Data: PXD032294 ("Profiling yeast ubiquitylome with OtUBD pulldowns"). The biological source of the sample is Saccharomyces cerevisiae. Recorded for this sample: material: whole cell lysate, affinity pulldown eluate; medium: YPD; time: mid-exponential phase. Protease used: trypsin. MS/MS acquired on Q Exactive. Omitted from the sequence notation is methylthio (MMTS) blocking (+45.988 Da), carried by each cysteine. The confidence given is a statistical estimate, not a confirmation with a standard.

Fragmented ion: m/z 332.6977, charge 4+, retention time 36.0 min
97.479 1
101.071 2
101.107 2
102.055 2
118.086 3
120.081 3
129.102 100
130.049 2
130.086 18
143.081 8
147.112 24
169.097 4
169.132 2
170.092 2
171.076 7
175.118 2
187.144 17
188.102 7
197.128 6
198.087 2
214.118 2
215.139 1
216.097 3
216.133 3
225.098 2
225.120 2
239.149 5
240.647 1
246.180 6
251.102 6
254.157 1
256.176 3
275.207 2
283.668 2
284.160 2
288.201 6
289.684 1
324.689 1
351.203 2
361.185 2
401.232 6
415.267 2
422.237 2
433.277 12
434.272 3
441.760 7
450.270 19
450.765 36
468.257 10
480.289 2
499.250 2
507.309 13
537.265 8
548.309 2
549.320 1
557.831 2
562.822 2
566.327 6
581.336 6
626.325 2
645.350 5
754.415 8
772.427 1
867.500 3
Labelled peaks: y1 147.112, y2 275.207, y4 433.277, y6 645.350, y7^2 401.232, y8^2 450.765, y9^2 507.309, y9^4 254.157, y10^2 557.831, b2 214.118, y1-H2O 129.102, y1-NH3 130.086, y4-H2O 415.267, y8-H2O^2 441.760, y10-NH3^2 549.320, int(VRPN[Deamidated]) 468.257, int(PN[Deamidated]GTK) 499.250, imm. K 101.107
Top hit: VNTLVRPN[Deamidated]GTKK [confident, 98%]
Modified residues: deamidation on N8
Chemical formula: C57H102N18O18
Theoretical neutral mass: 1326.7619 Da
Precursor mass error: -0.2 ppm
Source protein: Large ribosomal subunit protein uL23 (RPL25, P04456)
Location: 110-121
Organism: Saccharomyces cerevisiae
Residues the ladder does not order: V1-N2, P7-N8, G9-T10